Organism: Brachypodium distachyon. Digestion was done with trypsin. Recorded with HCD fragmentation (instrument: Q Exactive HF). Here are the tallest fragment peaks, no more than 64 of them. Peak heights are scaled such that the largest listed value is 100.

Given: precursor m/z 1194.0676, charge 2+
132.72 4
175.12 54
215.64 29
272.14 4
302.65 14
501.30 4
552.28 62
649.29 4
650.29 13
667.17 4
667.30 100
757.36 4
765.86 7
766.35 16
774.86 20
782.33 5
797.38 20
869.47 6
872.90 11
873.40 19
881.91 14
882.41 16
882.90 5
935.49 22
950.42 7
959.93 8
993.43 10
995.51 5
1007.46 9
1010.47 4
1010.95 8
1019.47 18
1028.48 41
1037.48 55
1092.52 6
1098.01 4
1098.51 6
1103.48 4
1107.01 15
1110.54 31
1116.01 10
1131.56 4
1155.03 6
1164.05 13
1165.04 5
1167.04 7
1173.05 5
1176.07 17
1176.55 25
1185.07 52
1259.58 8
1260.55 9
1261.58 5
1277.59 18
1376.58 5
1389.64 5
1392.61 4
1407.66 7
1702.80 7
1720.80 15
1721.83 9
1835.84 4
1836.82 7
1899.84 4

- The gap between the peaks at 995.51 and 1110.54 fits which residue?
  Subtraction gives 115.03, which matches the residue mass of aspartate (D) (115.03).

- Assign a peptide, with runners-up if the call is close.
  1. VVDPVDVDRDQRPNDDFTER 99%

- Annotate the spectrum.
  {"175.12": "y1", "552.28": "y4", "667.30": "y5", "782.33": "y6", "993.43": "y8", "1277.59": "y10", "1392.61": "y11", "774.86": "y12(2+)", "881.91": "y14(2+)", "1037.48": "y17(2+)", "995.51": "b9", "1110.54": "b10", "1835.84": "b16", "1107.01": "b19(2+)", "649.29": "y5-18", "1259.58": "y10-18", "1260.55": "y10-17", "765.86": "y12-18(2+)", "766.35": "y12-17(2+)", "872.90": "y14-18(2+)", "873.40": "y14-17(2+)", "1028.48": "y17-18(2+)", "1092.52": "b10-18", "1098.01": "b19-18(2+)", "272.14": "internal DR", "882.41": "y14(2+) 13C", "1098.51": "b19-18(2+) 13C"}

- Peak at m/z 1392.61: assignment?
  The signal at m/z 1392.61 is annotated y11: the last 11 residues (DQRPNDDFTER), charge 1+.